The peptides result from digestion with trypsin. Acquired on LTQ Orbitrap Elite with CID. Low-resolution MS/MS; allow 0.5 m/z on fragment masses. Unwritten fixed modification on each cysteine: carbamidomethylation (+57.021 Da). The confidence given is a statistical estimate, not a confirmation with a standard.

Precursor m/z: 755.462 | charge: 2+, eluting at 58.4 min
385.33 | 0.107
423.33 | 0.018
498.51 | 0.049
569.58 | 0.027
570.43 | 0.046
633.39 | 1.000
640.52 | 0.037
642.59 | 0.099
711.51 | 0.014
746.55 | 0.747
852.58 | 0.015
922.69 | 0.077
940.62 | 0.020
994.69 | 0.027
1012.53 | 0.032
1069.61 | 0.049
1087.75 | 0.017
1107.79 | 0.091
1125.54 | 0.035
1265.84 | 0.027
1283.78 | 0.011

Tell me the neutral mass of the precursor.
(m/z − 1.00728) × 2 = 1508.909 Da.

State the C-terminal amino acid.
The residue is arginine (R).

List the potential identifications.
LLPVFGTAAAALPLR
Assignment confidence: near certain

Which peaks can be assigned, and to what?
| m/z | ion |
|---|---|
| 385.33 | y3 |
| 423.33 | b4 |
| 498.51 | y4 |
| 569.58 | y5 |
| 570.43 | b5 |
| 633.39 | y13-H2O 2+ |
| 640.52 | y6 |
| 642.59 | y13 2+ |
| 746.55 | precursor-H2O 2+ |
| 852.58 | b9-H2O |
| 922.69 | y10-H2O |
| 940.62 | y10 |
| 994.69 | b11-H2O |
| 1012.53 | b11 |
| 1069.61 | y11-H2O |
| 1107.79 | b12-H2O |
| 1125.54 | b12 |
| 1265.84 | y13-H2O |
| 1283.78 | y13 |

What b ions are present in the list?
b4, b5, b11 and b12.

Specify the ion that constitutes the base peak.
The m/z 633.39 peak is y13-H2O 2+, meaning the last 13 residues (PVFGTAAAALPLR), charge 2+ after loss of water.

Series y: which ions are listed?
y3, y4, y5, y6, y10 and y13.

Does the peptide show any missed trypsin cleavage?
No site was missed.